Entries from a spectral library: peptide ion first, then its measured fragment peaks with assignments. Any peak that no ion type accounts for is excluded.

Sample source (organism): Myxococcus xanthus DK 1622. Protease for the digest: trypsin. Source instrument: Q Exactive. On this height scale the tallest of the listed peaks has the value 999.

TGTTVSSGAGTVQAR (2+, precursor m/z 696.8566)
159.0768=99 b2
173.1286=80 internal TV-CO
175.1190=127 y1
201.1238=68 internal TV
242.1133=105 b3-H2O
246.1556=27 y2
260.1243=87 b3
343.1614=268 b4-H2O
361.1714=42 b4
374.2160=50 y3
442.2299=106 b5-H2O
631.3537=176 y6
687.8492=23 precursor-H2O(2+)
702.3888=92 y7
759.4109=323 y8
846.4428=375 y9
915.4661=44 y10-H2O
933.4752=999 y10
1032.5430=191 y11
1133.5819=64 y12
ID confidence: near certain, 99%

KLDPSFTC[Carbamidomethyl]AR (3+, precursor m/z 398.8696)
84.0815=469 K-NH3 immonium
86.0971=316 L/I immonium
120.0811=999 F immonium
175.1191=286 y1
246.1556=90 y2
357.2128=119 b3
406.1866=210 y3
410.6921=58 y7-H2O(2+)
507.2343=311 y4
523.2891=70 b5-H2O
541.3000=94 b5
636.2929=64 y5-H2O
654.3023=74 y5
723.3223=57 y6-H2O
ID confidence: near certain, 99%

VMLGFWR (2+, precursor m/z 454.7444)
72.0816=940 V immonium
86.0971=999 L/I immonium
104.0534=197 M immonium
112.0873=25 R-NH3 immonium
120.0811=192 F immonium
143.1180=36 internal LG-CO
158.0917=28 y1-NH3
159.0916=105 W immonium
171.1127=29 internal LG
175.1188=253 y1
203.1211=844 a2
231.1161=283 b2
344.1714=104 y2-NH3
361.1974=26 y2
565.2872=376 y4
678.3722=737 y5
809.4112=137 y6
ID confidence: near certain, 99%